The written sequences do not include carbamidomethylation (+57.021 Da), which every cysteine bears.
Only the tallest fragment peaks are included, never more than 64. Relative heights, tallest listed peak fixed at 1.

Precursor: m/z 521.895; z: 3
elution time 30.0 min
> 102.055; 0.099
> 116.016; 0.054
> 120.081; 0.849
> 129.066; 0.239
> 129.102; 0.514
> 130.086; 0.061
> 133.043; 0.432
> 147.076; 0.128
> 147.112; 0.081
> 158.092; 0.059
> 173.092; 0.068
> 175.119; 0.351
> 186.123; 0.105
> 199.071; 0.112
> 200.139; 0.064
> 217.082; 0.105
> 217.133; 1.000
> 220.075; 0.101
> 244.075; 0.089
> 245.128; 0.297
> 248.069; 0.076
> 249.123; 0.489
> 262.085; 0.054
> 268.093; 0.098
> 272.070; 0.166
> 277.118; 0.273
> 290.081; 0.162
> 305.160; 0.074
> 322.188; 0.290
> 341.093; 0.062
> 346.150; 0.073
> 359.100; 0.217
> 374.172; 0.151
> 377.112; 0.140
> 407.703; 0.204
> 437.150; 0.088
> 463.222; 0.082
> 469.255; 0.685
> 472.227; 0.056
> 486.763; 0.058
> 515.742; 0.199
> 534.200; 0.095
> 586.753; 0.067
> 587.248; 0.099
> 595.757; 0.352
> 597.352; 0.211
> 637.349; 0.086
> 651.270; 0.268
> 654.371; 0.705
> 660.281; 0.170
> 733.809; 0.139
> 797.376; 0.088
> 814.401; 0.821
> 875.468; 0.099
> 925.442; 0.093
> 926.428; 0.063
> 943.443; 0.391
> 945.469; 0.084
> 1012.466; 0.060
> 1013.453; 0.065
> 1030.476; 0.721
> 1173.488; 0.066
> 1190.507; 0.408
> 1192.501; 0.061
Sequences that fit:
#1 PFECSECGKFFR (confidence 99%)
Mods: only the fixed ones | Molecular formula: C69H98N18O20S2 | Neutral mass: 1562.663 Da | Order taken from the database: none
Fragment annotation:
* 217.133 = a2
* 120.081 = imm F
* 814.401 = y6
* 1030.476 = y8
* 654.371 = y5
* 469.255 = y3
* 249.123 = internal-FE-CO
* 133.043 = imm C(cam)
* 1190.507 = y9
* 943.443 = y7
* 595.757 = y9^2
* 175.119 = y1
* 245.128 = b2
* 322.188 = y2
* 277.118 = internal-FE
* 651.270 = y10-H2O^2
* 359.100 = internal-ECS-H2O
* 597.352 = y4
* 407.703 = y6^2
* 515.742 = y8^2
* 660.281 = y10^2
* 272.070 = internal-EC-H2O
* 290.081 = internal-EC
* 374.172 = b3
* 377.112 = internal-ECS
* 733.809 = y11^2
* 199.071 = internal-SE-H2O
* 217.082 = internal-SE
* 186.123 = internal-GK
* 220.075 = internal-CS-CO
* 587.248 = y9-NH3^2
* 102.055 = imm E
* 534.200 = b4
* 925.442 = y7-H2O
* 437.150 = internal-FEC
* 797.376 = y6-NH3
* 637.349 = y5-NH3
* 463.222 = y7-H2O^2
* 248.069 = internal-CS
* 305.160 = y2-NH3
* 586.753 = y9-H2O^2
* 1173.488 = y9-NH3
* 1013.453 = y8-NH3
* 1012.466 = y8-H2O
* 158.092 = y1-NH3
* 472.227 = y7^2
* 262.085 = internal-EC-CO

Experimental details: Fragmentation was carried out by HCD. No biological sample was used; the peptides were synthesised.